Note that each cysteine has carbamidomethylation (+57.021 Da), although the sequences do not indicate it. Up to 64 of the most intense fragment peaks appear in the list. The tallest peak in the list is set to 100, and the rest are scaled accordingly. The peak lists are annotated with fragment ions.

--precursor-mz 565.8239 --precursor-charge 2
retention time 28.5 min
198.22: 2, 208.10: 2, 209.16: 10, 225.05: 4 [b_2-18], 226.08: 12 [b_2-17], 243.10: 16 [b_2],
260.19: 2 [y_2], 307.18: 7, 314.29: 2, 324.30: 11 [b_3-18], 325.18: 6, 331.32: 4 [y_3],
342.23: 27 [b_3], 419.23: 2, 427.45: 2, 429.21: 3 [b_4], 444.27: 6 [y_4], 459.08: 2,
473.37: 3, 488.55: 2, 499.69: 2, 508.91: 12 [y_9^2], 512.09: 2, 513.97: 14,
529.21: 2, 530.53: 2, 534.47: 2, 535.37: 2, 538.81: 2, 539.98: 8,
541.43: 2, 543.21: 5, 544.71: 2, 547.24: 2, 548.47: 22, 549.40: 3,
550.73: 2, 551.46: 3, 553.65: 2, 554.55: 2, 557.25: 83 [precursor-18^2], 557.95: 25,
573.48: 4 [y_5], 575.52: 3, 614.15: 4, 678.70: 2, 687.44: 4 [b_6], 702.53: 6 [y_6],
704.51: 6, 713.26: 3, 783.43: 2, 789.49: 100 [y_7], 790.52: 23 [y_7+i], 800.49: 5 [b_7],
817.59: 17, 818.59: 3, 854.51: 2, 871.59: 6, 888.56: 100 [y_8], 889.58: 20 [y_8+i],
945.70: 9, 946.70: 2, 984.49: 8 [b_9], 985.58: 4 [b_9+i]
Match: NKVSEEIALK
Reliability: 0.99
Formula: C49H87N13O17; Theoretical neutral mass: 1129.6343 Da; Mass error: -0.9 ppm; Matched intensity: 69%; From protein: Serine--tRNA ligase (serS, A6QD48); Neutral mass: 1129.633 Da

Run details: The specimen is from Staphylococcus aureus subsp. aureus str. Newman. The sample: strain: Newman; material: cells; medium: chemically defined medium without methionine; treatment: methionine addition after methionine deprivation; dose: 10 mM methionine; time: 240 min after methionine addition; method: Orbitrap Elite, label-free. Proteolytic enzyme: trypsin. Fragmentation = CID. The fragment scans are low resolution (about ±0.5 m/z).